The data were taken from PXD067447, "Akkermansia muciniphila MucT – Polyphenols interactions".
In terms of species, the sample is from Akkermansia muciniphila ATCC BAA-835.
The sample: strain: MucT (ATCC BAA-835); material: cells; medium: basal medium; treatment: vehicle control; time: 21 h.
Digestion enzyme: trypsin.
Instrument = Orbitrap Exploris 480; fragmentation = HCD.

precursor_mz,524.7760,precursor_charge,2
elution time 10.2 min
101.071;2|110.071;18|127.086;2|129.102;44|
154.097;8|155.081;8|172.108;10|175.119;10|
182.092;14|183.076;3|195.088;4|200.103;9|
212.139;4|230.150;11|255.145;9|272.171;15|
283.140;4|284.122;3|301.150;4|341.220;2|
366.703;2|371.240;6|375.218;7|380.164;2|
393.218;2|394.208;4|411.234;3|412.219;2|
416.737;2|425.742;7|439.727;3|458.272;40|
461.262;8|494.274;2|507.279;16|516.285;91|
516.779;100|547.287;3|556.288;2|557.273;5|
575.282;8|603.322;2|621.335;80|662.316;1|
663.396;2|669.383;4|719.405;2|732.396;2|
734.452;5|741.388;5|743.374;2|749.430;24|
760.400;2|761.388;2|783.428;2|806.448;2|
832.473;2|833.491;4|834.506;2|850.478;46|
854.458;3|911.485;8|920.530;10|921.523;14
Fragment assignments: 175.119 is y1 | 669.383 is y5 | 783.428 is y6 | 854.458 is y7 | 911.485 is y8 | 195.088 is b2 | 380.164 is b4 | 110.071 is immonium H
Possible sequences:
1) HGANPHFLR, 0.90
Mods: none
Molecular formula: C47H69N17O11
Calculated monoisotopic mass: 1047.5362 Da
Error: +1.1 ppm
Share of listed intensity explained: 7%
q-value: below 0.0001
From protein: Alpha-2-macroglobulin domain protein (Amuc_1565, B2ULJ9)
Residues: 116-124
Protein's organism: Akkermansia muciniphila